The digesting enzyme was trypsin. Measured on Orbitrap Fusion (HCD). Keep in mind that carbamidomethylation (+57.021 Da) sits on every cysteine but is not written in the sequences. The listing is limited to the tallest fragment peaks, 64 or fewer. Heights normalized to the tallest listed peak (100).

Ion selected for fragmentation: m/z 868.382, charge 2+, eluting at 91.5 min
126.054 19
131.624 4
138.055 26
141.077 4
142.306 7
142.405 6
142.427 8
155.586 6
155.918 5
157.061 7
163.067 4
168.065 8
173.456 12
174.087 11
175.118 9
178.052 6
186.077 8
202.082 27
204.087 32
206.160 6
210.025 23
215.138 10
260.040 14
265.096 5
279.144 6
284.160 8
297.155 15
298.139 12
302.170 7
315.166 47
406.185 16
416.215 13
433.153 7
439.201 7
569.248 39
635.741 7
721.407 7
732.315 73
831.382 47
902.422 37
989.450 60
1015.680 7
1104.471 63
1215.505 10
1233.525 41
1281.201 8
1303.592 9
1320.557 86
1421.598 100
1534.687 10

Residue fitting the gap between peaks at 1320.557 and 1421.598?
Observed difference: 101.041. Matching residue: threonine (T). Residue mass: 101.048.

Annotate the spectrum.
y12 1421.598
y11 1320.557
y5 732.315
y9 1104.471
y8 989.450
y6 831.382
b3 315.166
y10 1233.525
y4 569.248
y7 902.422
b2 202.082
y3 406.185
b3-H2O 297.155
b4 416.215
b3-NH3 298.139
a2 174.087
y10-H2O 1215.505
y13 1534.687
internal LT 215.138
y1 175.118
internal LTS-H2O 284.160
internal LTS 302.170
internal TSED 433.153

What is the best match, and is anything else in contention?
SNLTSEDSAVYYCAR - firm

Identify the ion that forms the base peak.
At m/z 1421.598 the ion is y12, which denotes the last 12 residues (TSEDSAVYYCAR), charge 1+.

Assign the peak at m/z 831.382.
For m/z 831.382, the assignment is y6: the last 6 residues (VYYCAR), charge 1+.